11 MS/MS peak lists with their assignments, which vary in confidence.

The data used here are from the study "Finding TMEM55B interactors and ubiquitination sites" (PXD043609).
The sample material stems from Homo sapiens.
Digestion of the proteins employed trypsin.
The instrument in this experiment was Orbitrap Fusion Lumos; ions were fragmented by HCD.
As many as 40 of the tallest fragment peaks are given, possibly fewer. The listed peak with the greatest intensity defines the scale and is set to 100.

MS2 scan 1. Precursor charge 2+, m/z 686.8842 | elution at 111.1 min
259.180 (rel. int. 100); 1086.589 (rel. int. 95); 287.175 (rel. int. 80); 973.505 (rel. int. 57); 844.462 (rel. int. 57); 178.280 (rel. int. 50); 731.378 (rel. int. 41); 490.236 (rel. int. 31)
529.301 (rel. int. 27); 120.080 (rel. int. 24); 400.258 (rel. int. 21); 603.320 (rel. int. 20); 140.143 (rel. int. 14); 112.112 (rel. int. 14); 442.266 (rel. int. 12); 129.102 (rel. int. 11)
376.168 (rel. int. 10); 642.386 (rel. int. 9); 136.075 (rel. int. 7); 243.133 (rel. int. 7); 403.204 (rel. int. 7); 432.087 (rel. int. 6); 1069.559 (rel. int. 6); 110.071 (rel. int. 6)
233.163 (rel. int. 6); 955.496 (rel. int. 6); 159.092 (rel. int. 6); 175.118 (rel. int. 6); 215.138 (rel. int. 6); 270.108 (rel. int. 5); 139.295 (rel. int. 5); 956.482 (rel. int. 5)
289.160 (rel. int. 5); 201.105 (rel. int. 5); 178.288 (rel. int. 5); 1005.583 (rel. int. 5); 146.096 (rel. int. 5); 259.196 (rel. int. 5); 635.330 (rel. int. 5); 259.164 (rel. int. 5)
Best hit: (+26)-FLLELQISNNR (highly likely, 85%)
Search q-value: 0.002 | From protein: Ribonuclease inhibitor (RNH1, P13489)
Peak labels: imm F = 120.080 | a1 = 146.096 | y1 = 175.118 | internal LE-CO = 215.138 | internal LE = 243.133 | a2 = 259.180 | b2 = 287.175 | y2 = 289.160 | b3 = 400.258 | y3 = 403.204 | internal LQIS = 442.266 | y4 = 490.236 | b4 = 529.301 | y5 = 603.320 | b5 = 642.386 | y6 = 731.378 | y7 = 844.462 | y8-H2O = 955.496 | y8-NH3 = 956.482 | y8 = 973.505 | y9-NH3 = 1069.559 | y9 = 1086.589

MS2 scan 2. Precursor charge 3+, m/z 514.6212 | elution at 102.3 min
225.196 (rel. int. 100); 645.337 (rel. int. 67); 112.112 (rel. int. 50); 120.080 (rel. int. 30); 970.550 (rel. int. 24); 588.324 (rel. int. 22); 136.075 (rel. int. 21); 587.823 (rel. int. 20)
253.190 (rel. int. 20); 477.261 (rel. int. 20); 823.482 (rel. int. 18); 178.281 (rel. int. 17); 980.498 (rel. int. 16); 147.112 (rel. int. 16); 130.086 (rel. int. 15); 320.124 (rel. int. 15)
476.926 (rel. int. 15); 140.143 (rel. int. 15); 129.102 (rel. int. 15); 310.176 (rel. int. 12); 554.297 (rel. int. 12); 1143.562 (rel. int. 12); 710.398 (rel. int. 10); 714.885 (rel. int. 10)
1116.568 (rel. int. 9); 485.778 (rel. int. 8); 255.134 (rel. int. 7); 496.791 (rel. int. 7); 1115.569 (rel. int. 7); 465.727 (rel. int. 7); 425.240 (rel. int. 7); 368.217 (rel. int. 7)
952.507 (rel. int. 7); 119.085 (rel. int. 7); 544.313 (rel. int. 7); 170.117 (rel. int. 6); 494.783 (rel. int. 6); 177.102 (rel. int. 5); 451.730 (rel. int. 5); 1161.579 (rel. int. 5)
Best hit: (+26)-LLDGFFIRPFYK (about even, 55%)
Peak labels: a1 = 112.112 | imm F = 120.080 | y1-H2O = 129.102 | y1-NH3 = 130.086 | imm Y = 136.075 | y1 = 147.112 | a2 = 225.196 | b2 = 253.190 | y2 = 310.176 | internal DGF = 320.124 | b3 = 368.217 | b4 = 425.240 | y7-NH3^2+ = 477.261 | y7^2+ = 485.778 | b8^2+ = 494.783 | y4 = 554.297 | y9^2+ = 587.823 | y9^2+ isotope = 588.324 | y10^2+ = 645.337 | y5 = 710.398 | y6 = 823.482 | y7 = 970.550

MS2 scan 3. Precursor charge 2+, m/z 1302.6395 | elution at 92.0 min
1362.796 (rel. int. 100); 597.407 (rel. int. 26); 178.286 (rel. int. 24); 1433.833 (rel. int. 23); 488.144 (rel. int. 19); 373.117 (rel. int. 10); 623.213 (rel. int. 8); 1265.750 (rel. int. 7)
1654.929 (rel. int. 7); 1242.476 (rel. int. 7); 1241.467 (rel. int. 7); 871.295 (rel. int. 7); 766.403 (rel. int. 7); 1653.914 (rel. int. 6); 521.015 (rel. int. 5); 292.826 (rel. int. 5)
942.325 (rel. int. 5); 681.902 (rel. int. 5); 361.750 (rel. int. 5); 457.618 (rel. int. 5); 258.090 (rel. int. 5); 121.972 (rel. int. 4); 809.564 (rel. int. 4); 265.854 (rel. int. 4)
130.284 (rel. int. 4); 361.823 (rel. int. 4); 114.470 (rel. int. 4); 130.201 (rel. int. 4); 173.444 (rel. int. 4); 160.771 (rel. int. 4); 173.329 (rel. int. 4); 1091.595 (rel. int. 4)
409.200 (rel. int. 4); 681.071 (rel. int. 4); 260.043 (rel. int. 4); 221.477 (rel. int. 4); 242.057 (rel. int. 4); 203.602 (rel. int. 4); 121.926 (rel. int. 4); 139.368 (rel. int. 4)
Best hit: GELPC(cam)DDYGYAPPETEIVPLVLR with an M+1 precursor (highly likely, 90%)
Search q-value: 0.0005 | From protein: Sterol regulatory element-binding protein cleavage-activating protein (SCAP, Q12770)
Peak labels: internal PC(cam) = 258.090 | internal PC(cam)D = 373.117 | internal PC(cam)DD = 488.144 | y5 = 597.407 | y12^2+ = 681.902 | y7 = 809.564 | b11 = 1241.467 | b11 isotope = 1242.476 | y11 = 1265.750 | y12 = 1362.796 | y13 = 1433.833 | y15 = 1653.914 | y15 isotope = 1654.929

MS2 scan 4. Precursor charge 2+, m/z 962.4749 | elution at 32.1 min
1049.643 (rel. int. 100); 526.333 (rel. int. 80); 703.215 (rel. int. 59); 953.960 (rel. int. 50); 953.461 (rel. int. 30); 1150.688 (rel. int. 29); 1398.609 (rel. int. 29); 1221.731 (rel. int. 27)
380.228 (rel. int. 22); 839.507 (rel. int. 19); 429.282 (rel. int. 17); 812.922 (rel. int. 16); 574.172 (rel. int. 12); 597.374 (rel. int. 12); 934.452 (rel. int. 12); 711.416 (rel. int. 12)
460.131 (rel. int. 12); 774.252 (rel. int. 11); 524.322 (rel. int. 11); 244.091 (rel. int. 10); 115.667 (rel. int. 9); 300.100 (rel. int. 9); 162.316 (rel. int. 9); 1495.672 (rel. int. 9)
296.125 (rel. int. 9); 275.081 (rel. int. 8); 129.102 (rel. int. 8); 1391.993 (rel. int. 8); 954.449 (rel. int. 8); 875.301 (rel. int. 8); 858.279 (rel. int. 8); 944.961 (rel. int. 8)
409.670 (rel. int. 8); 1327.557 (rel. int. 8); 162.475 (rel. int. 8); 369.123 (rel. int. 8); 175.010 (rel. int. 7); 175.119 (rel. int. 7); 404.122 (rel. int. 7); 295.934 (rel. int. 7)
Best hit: C(pyrocam)GVC(cam)NEATPIKNAPPGKK (more likely than not, 70%)
Peak labels: y1-H2O = 129.102 | internal NE = 244.091 | internal C(cam)N = 275.081 | b3 = 300.100 | internal PPGK = 380.228 | internal C(cam)NE = 404.122 | y4 = 429.282 | b4 = 460.131 | y5 = 526.333 | b5 = 574.172 | y6 = 597.374 | b6 = 703.215 | y7 = 711.416 | b7 = 774.252 | y15^2+ = 812.922 | y8 = 839.507 | b8-NH3 = 858.279 | b8 = 875.301 | precursor-H2O^2+ = 953.461 | precursor-NH3^2+ = 953.960 | y10 = 1049.643 | y11 = 1150.688 | y12 = 1221.731 | b13 = 1398.609 | b14 = 1495.672

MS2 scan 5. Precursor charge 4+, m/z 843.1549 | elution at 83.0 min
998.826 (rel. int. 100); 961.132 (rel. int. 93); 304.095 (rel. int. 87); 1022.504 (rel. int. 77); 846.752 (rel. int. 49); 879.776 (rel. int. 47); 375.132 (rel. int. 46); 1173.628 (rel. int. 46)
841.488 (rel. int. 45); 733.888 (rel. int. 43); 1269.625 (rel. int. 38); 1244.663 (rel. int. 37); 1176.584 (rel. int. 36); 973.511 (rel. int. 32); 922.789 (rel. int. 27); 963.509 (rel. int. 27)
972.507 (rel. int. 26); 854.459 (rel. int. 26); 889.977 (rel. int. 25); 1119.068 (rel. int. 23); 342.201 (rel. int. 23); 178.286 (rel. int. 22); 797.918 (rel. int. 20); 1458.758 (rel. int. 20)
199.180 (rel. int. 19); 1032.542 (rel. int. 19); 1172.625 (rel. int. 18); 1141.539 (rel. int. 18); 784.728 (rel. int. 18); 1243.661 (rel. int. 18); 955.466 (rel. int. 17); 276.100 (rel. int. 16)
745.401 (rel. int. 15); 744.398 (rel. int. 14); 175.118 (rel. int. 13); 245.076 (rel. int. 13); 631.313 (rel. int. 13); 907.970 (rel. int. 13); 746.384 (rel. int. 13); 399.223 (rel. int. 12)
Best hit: DGMALDEVWDSSHFALQPGRAEDGPGASLALR with an M+1 precursor (highly likely, 90%)
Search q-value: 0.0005 | From protein: Obscurin-like protein 1 (OBSL1, O75147)
Peak labels: y1 = 175.118 | internal DE = 245.076 | a3 = 276.100 | b3 = 304.095 | b4 = 375.132 | y15^2+ = 733.888 | y22^3+ = 746.384 | y23^3+ = 784.728 | y16^2+ = 797.918 | y9 = 841.488 | y24^3+ = 846.752 | y17^2+ = 854.459 | y25^3+ = 879.776 | y18^2+ = 889.977 | y26^3+ = 922.789 | y27^3+ = 961.132 | y19^2+ = 963.509 | y28^3+ = 998.826 | y29^3+ = 1022.504 | y22^2+ = 1119.068 | y23^2+ = 1176.584 | y24^2+ = 1269.625

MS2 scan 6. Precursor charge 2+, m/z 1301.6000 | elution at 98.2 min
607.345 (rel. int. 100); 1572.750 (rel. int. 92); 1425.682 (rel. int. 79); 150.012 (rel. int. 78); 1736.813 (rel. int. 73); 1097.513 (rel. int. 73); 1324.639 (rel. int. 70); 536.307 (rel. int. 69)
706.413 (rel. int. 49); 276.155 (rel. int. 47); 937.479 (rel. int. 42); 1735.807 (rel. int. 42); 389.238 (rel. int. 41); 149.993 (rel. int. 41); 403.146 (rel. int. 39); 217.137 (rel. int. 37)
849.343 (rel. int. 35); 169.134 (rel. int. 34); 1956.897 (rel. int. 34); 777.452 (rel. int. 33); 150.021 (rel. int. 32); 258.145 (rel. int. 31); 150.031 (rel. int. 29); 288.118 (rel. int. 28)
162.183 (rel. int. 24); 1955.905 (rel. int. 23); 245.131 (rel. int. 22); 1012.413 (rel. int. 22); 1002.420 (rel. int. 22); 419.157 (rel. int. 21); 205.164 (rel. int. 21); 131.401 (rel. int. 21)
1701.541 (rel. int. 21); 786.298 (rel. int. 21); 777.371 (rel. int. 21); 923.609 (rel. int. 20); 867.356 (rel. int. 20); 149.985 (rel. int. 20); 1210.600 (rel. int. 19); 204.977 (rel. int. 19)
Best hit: LMTGEDGYYFTNLC(cam)C(cam)AVAFIEK (highly likely, 90%)
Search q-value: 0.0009 | From protein: Rab5 GDP/GTP exchange factor (RABGEF1, Q9UJ41)
Peak labels: a2 = 217.137 | b2 = 245.131 | y2-H2O = 258.145 | y2 = 276.155 | internal TGE = 288.118 | y3 = 389.238 | internal TGED = 403.146 | internal MTGE = 419.157 | y4 = 536.307 | y5 = 607.345 | y6 = 706.413 | y7 = 777.452 | b8-H2O = 849.343 | b8 = 867.356 | y8 = 937.479 | b9-H2O = 1012.413 | y9 = 1097.513 | y10 = 1210.600 | y11 = 1324.639 | y12 = 1425.682 | y13 = 1572.750 | y14 = 1735.807 | y14 isotope = 1736.813 | y16 = 1955.905 | y16 isotope = 1956.897

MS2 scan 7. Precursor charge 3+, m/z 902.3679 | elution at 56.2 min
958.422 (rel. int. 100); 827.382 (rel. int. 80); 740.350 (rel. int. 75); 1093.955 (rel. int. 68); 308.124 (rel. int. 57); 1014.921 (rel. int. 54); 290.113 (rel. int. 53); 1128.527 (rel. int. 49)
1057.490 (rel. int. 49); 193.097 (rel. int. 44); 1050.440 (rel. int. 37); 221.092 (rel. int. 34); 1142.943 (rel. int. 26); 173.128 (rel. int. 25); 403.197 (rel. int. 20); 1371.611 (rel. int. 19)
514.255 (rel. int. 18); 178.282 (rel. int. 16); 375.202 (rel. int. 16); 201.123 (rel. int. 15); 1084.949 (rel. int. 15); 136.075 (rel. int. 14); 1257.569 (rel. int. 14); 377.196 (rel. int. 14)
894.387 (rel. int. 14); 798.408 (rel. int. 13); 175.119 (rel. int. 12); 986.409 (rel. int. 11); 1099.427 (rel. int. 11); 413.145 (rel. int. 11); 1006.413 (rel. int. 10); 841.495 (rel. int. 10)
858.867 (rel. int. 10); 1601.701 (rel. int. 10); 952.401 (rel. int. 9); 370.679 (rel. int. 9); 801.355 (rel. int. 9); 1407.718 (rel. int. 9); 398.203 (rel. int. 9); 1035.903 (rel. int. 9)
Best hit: GYSISAGS(ph)DADTENEAVMSPEHAMR (almost certain, 98%)
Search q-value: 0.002 | From protein: Teneurin-3 (TENM3, Q9P273)
Peak labels: imm Y = 136.075 | internal SI-CO = 173.128 | y1 = 175.119 | a2 = 193.097 | internal SI = 201.123 | b2 = 221.092 | b3-H2O = 290.113 | b3 = 308.124 | y6^2+ = 370.679 | y3 = 377.196 | b4-H2O = 403.197 | y4 = 514.255 | y6 = 740.350 | y14^2+ = 801.355 | y7 = 827.382 | y15^2+ = 858.867 | y16^2+ = 894.387 | y8 = 958.422 | y18-H3PO4^2+ = 986.409 | b11-H3PO4 = 1006.413 | y19-H3PO4^2+ = 1014.921 | y20-H3PO4^2+ = 1050.440 | y9 = 1057.490 | y21-H3PO4^2+ = 1093.955 | y20^2+ = 1099.427 | y10 = 1128.527 | y21^2+ = 1142.943 | y11 = 1257.569 | y12 = 1371.611 | y14 = 1601.701

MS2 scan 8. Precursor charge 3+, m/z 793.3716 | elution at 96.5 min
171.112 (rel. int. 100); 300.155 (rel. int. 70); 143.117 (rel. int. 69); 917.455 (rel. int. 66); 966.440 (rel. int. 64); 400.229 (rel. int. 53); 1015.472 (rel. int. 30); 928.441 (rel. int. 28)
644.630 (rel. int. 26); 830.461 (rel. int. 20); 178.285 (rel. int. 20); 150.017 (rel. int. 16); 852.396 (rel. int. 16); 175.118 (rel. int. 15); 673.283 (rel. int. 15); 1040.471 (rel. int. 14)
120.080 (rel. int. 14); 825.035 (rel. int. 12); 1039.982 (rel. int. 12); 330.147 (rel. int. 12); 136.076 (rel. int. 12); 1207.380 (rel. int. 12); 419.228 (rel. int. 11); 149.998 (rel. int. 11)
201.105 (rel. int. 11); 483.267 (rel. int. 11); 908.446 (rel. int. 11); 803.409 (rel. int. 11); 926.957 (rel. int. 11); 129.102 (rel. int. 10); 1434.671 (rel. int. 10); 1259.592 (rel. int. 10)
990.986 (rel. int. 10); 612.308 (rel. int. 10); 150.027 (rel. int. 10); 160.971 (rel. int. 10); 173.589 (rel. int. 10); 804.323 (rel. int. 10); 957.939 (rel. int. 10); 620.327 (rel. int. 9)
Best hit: GLEFPMTDLDMLSPIHT(ph)PQR (almost certain, 99%)
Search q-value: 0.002 | From protein: Target of Myb1 membrane trafficking protein (TOM1, O60784)
Peak labels: imm F = 120.080 | a2 = 143.117 | b2 = 171.112 | y1 = 175.118 | b3 = 300.155 | internal PMT = 330.147 | y3 = 400.229 | y4-H3PO4 = 483.267 | y5-H3PO4 = 620.327 | internal PMTDLD = 673.283 | y14-H3PO4^2+ = 803.409 | y7-H3PO4 = 830.461 | y14^2+ = 852.396 | y16-H3PO4^2+ = 917.455 | y7 = 928.441 | y16-NH3^2+ = 957.939 | y16^2+ = 966.440 | y17-H3PO4^2+ = 990.986 | y8 = 1015.472 | y17^2+ = 1039.982 | y10 = 1259.592

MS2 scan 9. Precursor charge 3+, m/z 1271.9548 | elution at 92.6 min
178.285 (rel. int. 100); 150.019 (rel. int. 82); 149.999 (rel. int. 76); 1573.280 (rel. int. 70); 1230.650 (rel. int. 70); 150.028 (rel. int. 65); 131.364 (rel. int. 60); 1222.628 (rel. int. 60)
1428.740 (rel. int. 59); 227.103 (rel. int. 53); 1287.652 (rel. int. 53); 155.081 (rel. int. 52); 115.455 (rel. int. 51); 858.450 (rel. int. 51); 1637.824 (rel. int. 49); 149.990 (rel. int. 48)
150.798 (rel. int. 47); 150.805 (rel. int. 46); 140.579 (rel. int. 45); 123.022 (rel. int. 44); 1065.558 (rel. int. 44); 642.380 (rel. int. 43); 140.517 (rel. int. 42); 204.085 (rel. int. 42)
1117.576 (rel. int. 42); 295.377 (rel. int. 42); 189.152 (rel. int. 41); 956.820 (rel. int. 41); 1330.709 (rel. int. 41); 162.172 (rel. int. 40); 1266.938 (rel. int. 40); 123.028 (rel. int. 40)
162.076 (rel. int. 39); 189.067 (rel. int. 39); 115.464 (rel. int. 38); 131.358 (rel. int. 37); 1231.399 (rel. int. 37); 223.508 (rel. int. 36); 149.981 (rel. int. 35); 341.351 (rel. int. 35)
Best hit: GPEQEEC(cam)EGLLQQWREEGLSQVLSTASEGPLIDK with an M+1 precursor (about even, 55%)
Peak labels: b2 = 155.081 | y6 = 642.380 | y8 = 858.450 | y11 = 1117.576 | y12 = 1230.650

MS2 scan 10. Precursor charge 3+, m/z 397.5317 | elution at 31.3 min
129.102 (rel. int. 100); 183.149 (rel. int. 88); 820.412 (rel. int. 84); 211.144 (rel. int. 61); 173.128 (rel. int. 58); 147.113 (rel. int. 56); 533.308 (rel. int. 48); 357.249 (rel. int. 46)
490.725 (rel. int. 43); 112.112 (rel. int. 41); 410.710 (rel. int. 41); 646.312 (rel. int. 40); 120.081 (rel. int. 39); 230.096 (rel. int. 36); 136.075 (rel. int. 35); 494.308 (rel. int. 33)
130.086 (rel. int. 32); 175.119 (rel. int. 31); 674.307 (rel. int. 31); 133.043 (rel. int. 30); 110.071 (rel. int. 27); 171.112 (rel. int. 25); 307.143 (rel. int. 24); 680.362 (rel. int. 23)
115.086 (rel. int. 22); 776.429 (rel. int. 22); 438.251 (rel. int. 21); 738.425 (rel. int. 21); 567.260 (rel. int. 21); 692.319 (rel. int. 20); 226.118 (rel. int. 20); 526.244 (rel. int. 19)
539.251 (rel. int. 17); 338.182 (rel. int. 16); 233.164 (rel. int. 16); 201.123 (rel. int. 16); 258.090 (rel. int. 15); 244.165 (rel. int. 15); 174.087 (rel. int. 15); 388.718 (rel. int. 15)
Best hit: (+26)-IAC(cam)PRPYC(cam)K (more likely than not, 80%)
Peak labels: a1 = 112.112 | y1-H2O = 129.102 | y1-NH3 = 130.086 | imm C(cam) = 133.043 | imm Y = 136.075 | y1 = 147.113 | a2 = 183.149 | b2 = 211.144 | y2 = 307.143 | y6^2+ = 410.710 | y7^2+ = 490.725 | y8^2+ = 526.244 | y4 = 567.260 | internal PRPYC(cam) = 674.307 | y6 = 820.412

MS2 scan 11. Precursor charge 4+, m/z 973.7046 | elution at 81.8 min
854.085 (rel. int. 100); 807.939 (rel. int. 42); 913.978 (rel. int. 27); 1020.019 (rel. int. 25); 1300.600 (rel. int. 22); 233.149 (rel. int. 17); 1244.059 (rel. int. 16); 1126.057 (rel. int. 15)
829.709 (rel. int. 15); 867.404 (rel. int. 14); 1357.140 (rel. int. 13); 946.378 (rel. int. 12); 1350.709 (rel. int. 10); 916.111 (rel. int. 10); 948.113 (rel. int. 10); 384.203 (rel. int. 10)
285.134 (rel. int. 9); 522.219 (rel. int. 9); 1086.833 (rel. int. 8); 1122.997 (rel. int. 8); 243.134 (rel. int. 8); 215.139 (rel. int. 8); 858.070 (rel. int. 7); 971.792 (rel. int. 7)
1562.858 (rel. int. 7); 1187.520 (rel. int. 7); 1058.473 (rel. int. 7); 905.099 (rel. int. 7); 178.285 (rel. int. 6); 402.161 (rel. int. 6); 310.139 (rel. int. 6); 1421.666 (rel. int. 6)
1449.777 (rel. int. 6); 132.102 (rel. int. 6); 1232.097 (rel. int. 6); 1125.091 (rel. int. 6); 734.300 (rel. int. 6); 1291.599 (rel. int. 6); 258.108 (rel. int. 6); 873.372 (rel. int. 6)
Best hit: GGSC(cam)GLEHELSC(cam)SKNEKELEELLLEASQESGQETL with an M+1 precursor (highly likely, 90%)
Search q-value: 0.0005 | From protein: Protein phosphatase 1 regulatory subunit 37 (PPP1R37, O75864)
Peak labels: y1 = 132.102 | y2-H2O = 215.139 | y2 = 233.149 | internal QESG = 402.161 | b22^3+ = 829.709 | b23^3+ = 867.404 | b16^2+ = 873.372 | b24^3+ = 905.099 | b25^3+ = 948.113 | b26^3+ = 971.792 | b19^2+ = 1058.473 | b20^2+ = 1122.997 | b21^2+ = 1187.520 | b22^2+ = 1244.059 | y12 = 1291.599 | b23^2+ = 1300.600 | b24^2+ = 1357.140 | b25^2+ = 1421.666